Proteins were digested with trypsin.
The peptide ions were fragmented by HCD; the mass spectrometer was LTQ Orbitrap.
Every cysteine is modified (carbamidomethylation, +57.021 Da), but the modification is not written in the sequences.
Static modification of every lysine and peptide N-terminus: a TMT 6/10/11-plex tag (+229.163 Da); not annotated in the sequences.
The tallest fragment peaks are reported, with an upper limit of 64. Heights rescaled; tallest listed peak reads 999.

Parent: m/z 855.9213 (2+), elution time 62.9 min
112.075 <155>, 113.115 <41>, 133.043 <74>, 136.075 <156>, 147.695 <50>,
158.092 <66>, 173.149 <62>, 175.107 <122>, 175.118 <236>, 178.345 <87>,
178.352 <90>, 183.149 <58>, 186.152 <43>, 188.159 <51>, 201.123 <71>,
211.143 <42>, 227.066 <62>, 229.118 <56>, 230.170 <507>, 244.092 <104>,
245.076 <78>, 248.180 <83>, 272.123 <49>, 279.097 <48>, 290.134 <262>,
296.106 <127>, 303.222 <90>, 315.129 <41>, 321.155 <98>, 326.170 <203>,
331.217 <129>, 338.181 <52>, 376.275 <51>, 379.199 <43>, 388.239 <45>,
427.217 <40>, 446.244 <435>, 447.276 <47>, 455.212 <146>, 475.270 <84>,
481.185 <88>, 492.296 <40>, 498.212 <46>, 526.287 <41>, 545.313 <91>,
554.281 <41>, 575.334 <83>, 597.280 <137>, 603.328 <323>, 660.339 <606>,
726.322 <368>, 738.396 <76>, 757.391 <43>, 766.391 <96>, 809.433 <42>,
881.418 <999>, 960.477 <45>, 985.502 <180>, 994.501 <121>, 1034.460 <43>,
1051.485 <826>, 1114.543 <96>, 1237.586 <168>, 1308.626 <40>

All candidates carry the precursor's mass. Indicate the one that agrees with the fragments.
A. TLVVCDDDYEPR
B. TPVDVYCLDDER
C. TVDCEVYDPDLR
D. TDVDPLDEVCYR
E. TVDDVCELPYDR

Answer D: TDVDPLDEVCYR. Matched b and y ions per candidate: 2 for A, 2 for B, 3 for C, 13 for D and 5 for E.

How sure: 0.90
Marked peaks:
* 133.043 = C(cam) immonium
* 136.075 = Y immonium
* 158.092 = y1-NH3+
* 175.118 = y1+
* 183.149 = PL-CO internal
* 201.123 = LD-CO internal
* 211.143 = PL internal
* 227.066 = DE-H2O internal
* 229.118 = LD internal
* 230.170 = intact tag
* 245.076 = DE internal
* 303.222 = a1+
* 321.155 = y2-NH3+
* 326.170 = DPL internal
* 331.217 = b1+
* 338.181 = y2+
* 446.244 = b2+
* 455.212 = PLDE internal
* 481.185 = y3-NH3+
* 498.212 = y3+
* 545.313 = b3+
* 554.281 = PLDEV internal
* 597.280 = y4+
* 660.339 = b4+
* 726.322 = y5+
* 757.391 = b5+
* 985.502 = b7+
* 1034.460 = y8-NH3+
* 1051.485 = y8+
* 1114.543 = b8+